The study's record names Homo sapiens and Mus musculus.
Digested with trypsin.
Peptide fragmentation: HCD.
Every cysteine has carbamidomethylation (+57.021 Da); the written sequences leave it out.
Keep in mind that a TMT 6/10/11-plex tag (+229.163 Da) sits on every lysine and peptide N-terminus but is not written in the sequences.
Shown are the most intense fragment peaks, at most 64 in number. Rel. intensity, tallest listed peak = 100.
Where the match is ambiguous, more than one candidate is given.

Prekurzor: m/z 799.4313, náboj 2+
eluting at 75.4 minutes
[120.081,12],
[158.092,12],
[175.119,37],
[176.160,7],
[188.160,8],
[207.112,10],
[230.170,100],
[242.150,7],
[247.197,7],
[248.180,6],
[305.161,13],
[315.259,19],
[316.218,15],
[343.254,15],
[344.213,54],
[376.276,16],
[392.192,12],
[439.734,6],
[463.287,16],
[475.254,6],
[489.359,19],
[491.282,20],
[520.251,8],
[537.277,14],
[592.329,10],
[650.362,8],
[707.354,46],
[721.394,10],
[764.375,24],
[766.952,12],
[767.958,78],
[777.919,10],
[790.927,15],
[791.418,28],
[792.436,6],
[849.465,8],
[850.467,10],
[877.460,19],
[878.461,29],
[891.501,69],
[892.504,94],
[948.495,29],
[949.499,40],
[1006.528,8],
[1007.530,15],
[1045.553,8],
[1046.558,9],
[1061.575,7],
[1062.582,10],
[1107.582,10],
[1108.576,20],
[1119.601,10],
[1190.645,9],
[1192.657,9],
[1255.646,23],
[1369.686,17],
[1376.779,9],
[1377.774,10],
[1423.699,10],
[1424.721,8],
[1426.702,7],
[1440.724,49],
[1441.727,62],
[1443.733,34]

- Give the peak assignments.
  cleaved tag	230.170
y9	891.501
b1	344.213
b4	707.354
y1	175.119
b7	948.495
b5	764.375
b2	491.282
b6	877.460
a2	463.287
a1	316.218
y5	537.277
y2-NH3	305.161
y3-NH3	392.192
y1-NH3	158.092
Imm-F	120.081
y11	1107.582
y7	721.394
b3	592.329
y6	650.362
y5-NH3	520.251
y10	1006.528
a6	849.465
int(GLA)	242.150
b8	1061.575

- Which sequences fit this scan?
  NFTDGLAIGASFR
Probability: 0.99